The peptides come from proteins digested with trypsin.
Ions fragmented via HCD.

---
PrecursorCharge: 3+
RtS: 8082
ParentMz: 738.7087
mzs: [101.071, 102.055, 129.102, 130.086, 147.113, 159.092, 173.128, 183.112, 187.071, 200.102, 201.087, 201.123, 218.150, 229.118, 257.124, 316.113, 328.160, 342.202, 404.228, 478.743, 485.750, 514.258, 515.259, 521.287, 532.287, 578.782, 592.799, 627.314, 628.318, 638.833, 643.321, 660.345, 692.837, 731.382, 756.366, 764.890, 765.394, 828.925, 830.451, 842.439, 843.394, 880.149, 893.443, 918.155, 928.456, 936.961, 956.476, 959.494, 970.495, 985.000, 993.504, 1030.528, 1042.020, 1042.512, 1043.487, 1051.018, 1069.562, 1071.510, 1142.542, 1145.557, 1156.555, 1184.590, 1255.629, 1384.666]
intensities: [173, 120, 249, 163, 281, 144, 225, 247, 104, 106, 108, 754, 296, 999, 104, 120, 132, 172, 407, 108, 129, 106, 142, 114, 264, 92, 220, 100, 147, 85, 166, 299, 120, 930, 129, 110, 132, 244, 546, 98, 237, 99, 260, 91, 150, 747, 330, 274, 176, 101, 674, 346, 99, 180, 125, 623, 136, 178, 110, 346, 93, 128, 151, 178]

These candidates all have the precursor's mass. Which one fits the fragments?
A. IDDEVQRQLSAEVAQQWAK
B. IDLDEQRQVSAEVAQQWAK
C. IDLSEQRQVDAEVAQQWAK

It's C: IDLSEQRQVDAEVAQQWAK. Matched b and y ions by option: 18 for A, 20 for B and 28 for C.

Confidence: 99%
Peak annotations: [(101.071, "Imm-Q"), (102.055, "Imm-E"), (129.102, "y1-H2O"), (130.086, "y1-NH3"), (147.113, "y1"), (159.092, "Imm-W"), (187.071, "int DA"), (200.102, "int AQ"), (201.087, "int AE"), (201.123, "a2"), (218.150, "y2"), (229.118, "b2"), (257.124, "int QQ"), (316.113, "int DAE"), (328.160, "int AQQ"), (342.202, "b3"), (404.228, "y3"), (485.750, "b8++"), (515.259, "y4-NH3"), (532.287, "y4"), (592.799, "b10++"), (628.318, "b11++"), (643.321, "y5-NH3"), (660.345, "y5"), (692.837, "b12++"), (731.382, "y6"), (764.890, "y13++"), (765.394, "y13++ M+1"), (828.925, "y14++"), (830.451, "y7"), (842.439, "b7"), (893.443, "y15++"), (928.456, "y16-NH3++"), (936.961, "y16++"), (959.494, "y8"), (970.495, "b8"), (993.504, "y17++"), (1030.528, "y9"), (1042.020, "y18-H2O++"), (1042.512, "y18-NH3++"), (1051.018, "y18++"), (1069.562, "b9"), (1145.557, "y10"), (1184.590, "b10"), (1255.629, "b11"), (1384.666, "b12")]